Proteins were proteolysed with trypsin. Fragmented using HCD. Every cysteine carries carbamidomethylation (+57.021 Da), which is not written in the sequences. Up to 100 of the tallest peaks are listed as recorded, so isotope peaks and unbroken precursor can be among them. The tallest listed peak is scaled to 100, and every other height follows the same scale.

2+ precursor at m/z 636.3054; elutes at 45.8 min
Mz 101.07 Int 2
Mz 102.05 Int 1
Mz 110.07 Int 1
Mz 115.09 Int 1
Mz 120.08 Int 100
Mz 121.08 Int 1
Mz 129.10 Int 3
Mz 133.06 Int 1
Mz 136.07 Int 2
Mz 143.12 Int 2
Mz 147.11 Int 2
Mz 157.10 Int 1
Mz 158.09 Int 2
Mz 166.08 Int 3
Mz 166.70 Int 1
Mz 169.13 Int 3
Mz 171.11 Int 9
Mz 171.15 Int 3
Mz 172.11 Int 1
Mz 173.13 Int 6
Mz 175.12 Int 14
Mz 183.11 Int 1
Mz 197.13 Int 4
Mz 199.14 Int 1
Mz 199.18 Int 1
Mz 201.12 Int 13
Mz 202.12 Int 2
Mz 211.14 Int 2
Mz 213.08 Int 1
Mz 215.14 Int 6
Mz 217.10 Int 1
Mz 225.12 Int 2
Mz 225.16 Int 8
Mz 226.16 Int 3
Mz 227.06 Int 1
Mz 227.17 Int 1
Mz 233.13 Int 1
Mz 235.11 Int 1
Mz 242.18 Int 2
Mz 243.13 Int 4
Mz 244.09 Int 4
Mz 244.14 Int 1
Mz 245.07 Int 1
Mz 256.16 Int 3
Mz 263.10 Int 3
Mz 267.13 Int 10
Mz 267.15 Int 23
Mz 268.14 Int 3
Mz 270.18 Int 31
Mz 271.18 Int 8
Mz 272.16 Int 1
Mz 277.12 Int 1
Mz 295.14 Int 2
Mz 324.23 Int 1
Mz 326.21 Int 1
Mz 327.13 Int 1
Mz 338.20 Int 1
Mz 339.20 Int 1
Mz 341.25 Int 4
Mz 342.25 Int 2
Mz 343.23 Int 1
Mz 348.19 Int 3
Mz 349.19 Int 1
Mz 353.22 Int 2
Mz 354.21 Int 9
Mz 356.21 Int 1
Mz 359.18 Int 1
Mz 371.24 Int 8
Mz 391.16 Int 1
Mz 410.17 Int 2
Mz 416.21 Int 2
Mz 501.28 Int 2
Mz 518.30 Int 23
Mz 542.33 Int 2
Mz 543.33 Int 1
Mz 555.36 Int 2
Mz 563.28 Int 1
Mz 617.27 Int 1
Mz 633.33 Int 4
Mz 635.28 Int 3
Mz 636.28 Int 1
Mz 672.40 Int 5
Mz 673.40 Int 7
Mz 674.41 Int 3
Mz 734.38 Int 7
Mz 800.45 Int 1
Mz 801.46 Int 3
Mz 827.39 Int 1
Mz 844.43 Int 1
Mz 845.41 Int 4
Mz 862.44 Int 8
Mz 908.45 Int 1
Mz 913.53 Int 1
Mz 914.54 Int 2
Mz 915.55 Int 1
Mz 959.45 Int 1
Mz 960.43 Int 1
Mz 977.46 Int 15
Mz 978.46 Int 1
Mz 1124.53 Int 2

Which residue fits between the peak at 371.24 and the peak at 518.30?
The gap comes to 147.06. The residue that fits is phenylalanine (F), residue mass 147.07.

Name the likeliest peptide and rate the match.
#1 FFDQTDFPVR (0.99)

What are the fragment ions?
175.12 = y1, 371.24 = y3, 518.30 = y4, 633.33 = y5, 734.38 = y6, 862.44 = y7, 977.46 = y8, 1124.53 = y9, 295.14 = b2, 410.17 = b3, 158.09 = y1-NH3, 354.21 = y3-NH3, 501.28 = y4-NH3, 359.18 = y6-NH3(2+), 844.43 = y7-H2O, 845.41 = y7-NH3, 959.45 = y8-H2O, 960.43 = y8-NH3, 267.15 = a2, 169.13 = internal-PV-CO, 197.13 = internal-PV, 235.11 = internal-FD-CO, 244.09 = internal-DQ, 263.10 = internal-FD, 391.16 = internal-FDQ, 101.07 = Q immonium, 120.08 = F immonium, 121.08 = F immonium iso1, 978.46 = y8 iso1

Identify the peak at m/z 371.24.
The annotation at m/z 371.24 is y3, which stands for the last 3 residues (PVR), charge 1+.

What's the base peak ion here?
mz=120.08; ion=F immonium; description=the immonium ion of phenylalanine

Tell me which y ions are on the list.
y1, y3, y4, y5, y6, y7, y8 and y9.